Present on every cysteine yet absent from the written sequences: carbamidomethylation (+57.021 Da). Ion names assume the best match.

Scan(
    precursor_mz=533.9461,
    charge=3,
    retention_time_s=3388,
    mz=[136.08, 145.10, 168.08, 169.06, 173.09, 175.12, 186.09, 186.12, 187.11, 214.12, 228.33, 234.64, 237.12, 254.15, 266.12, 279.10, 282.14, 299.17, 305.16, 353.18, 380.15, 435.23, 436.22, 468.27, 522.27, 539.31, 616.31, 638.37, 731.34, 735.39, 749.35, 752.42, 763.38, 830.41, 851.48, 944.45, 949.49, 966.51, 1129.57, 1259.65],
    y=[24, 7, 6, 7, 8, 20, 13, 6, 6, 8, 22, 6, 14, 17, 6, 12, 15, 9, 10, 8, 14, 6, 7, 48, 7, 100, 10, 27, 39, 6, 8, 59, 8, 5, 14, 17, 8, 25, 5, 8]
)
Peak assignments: 175.12: y1, 468.27: y4, 234.64: y4++, 539.31: y5, 638.37: y6, 752.42: y7, 851.48: y8, 966.51: y9, 1129.57: y10, 186.09: b2, 299.17: b3, 749.35: b7, 735.39: y7-NH3, 949.49: y9-NH3, 168.08: b2-H2O, 169.06: b2-NH3, 282.14: b3-NH3, 353.18: b4-NH3, 616.31: b6-H2O, 731.34: b7-H2O, 830.41: b8-H2O, 944.45: b9-H2O, 145.10: int AT-CO, 173.09: int AT, 186.12: int VN-CO, 214.12: int VN, 266.12: int AGH, 279.10: int YD, 380.15: int TYD, 136.08: imm. Y
First choice: QGIATYDVNVAGHVR, probability 0.99
Bonds covered: 10 of 14
Source protein: Transferrin-binding protein 2 (tbpB_2, A0AAX2J797)
Residues: 182-196
Taxon: Kingella kingae

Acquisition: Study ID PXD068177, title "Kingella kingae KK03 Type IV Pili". Taxon: Kingella kingae PYKK081. Proteomic identification of proteins in purified type IV pili from wild-type Kingella kingae strain KK03, used to find the minor pilins that make up the pilus. A single pilus preparation was analysed; the rest of the study used genetics, adherence, motility and transformation assays. Recorded for this sample: strain: KK03; genotype: wild type; material: purified type IV pili; medium: chocolate agar. The peptides result from digestion with trypsin. Measured on Orbitrap Exploris 480.